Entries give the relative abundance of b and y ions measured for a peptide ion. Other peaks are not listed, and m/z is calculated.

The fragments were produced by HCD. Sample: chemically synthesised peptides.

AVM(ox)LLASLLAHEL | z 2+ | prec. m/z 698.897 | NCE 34
(132.102 11) y(1)|(171.113 30) b(2)|(318.148 100) b(3)
(398.203 57) y(3)|(431.232 26) b(4)|(469.241 25) y(4)
(544.316 5) b(5)|(582.325 13) y(5)|(615.353 3) b(6)
(695.409 6) y(6)|(702.385 1) b(7)|(782.441 15) y(7)
(853.478 26) y(8)|(966.562 16) y(9)|(1079.646 8) y(10)
(1226.681 2) y(11)

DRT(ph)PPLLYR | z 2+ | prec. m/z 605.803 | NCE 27
(175.119 6) y(1)|(272.135 2) b(2)|(338.182 1) y(2)
(451.266 1) y(3)|(453.149 62) b(3)|(548.289 30) y(8)²⁺
(758.456 100) y(6)|(760.339 1) b(6)|(873.423 2) b(7)
(939.470 1) y(7)|(1036.486 3) b(8)

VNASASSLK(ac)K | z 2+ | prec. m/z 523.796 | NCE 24
(147.113 16) y(1)|(214.119 76) b(2)|(285.156 32) b(3)
(317.218 10) y(2)|(372.188 10) b(4)|(417.240 6) y(8)²⁺
(430.302 6) y(3)|(443.225 8) b(5)|(474.261 15) y(9)²⁺
(517.334 18) y(4)|(530.257 3) b(6)|(604.366 72) y(5)
(675.404 52) y(6)|(762.436 68) y(7)|(833.473 100) y(8)
(900.479 4) b(9)|(947.516 23) y(9)

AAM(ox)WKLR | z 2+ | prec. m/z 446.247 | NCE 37
(143.081 32) b(2)|(175.119 54) y(1)|(288.203 34) y(2)
(290.117 7) b(3)|(301.692 13) y(4)²⁺|(375.210 12) y(5)²⁺
(410.729 9) y(6)²⁺|(416.298 71) y(3)|(602.377 100) y(4)
(749.413 7) y(5)

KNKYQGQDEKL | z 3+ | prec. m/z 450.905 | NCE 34
(132.102 100) y(1)|(243.145 86) b(2)|(260.197 86) y(2)
(267.655 14) b(4)²⁺|(360.195 21) b(6)²⁺|(389.239 57) y(3)
(424.225 14) b(7)²⁺|(481.738 50) b(8)²⁺|(504.266 43) y(4)
(546.259 14) b(9)²⁺|(554.785 14) y(9)²⁺|(611.807 21) y(10)²⁺
(689.346 57) y(6)|(817.405 14) y(7)|(962.469 21) b(8)
(980.468 43) y(8)|(1091.512 14) b(9)

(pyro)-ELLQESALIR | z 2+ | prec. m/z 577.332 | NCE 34
(175.119 28) y(1)|(225.123 6) b(2)|(280.182 2) y(5)²⁺
(288.203 20) y(2)|(338.207 23) b(3)|(401.287 20) y(3)
(408.732 3) y(7)²⁺|(465.274 2) y(8)²⁺|(466.266 6) b(4)
(472.324 21) y(4)|(559.356 74) y(5)|(595.309 7) b(5)
(682.341 2) b(6)|(688.399 100) y(6)|(816.457 46) y(7)
(929.541 3) y(8)

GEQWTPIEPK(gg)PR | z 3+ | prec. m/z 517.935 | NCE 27
(175.119 2) y(1)|(187.071 19) b(2)|(272.172 12) y(2)
(306.185 46) y(4)²⁺|(315.130 15) b(3)|(475.775 50) y(7)²⁺
(501.209 3) b(4)|(514.310 4) y(3)|(526.298 14) y(8)²⁺
(602.257 12) b(5)|(611.362 100) y(4)|(619.338 2) y(9)²⁺
(683.367 2) y(10)²⁺|(699.310 7) b(6)|(740.405 34) y(5)
(812.394 5) b(7)|(853.489 6) y(6)|(941.436 2) b(8)
(950.542 31) y(7)|(1051.589 5) y(8)